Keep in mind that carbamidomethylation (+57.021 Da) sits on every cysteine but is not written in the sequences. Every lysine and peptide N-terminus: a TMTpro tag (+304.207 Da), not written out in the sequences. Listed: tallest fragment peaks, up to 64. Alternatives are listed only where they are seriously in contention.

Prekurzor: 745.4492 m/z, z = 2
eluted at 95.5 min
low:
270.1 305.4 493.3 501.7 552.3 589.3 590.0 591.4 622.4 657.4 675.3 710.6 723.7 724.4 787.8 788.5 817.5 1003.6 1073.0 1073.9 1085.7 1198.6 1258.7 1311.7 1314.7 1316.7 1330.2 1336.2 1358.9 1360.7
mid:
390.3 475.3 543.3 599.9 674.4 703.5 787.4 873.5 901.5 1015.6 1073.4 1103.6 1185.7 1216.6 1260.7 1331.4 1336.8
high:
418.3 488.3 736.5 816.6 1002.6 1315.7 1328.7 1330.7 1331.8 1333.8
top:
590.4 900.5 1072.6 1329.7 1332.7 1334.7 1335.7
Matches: {"LGDLLGETLVR": "high"}
PTMs: only the fixed ones | Molecular formula: C60[13C]7H117N15[15N]2O20 | Theoretical neutral mass: 1488.8836 Da | Mass error: +0.1 ppm | Cleavages seen: 10 of 10 | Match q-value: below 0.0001
Annotated peaks:
a1	390.3
b1	418.3
b2	475.3
y4	488.3
b3	590.4
b3 isotope	591.4
y6-NH3	657.4
y6	674.4
y6 isotope	675.3
b4	703.5
p-H2O++	736.5
y7	787.4
b5	816.6
b5 isotope	817.5
b6	873.5
y8	900.5
y8 isotope	901.5
b7	1002.6
b7 isotope	1003.6
y9	1015.6
y10	1072.6
b8-H2O	1085.7
b8	1103.6
b9-H2O	1198.6
b9	1216.6
b10	1315.7
b10 isotope	1316.7

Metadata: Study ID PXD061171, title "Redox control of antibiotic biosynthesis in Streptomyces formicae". Source species: Streptomyces formicae. Recorded for this sample: material: whole-cell biomass; medium: SFM agar; time: 5 days growth. Proteolysis was carried out with trypsin. How were the spectra acquired? On Orbitrap Eclipse, using CID. Fragments were measured at unit resolution, so match them within 0.5 m/z.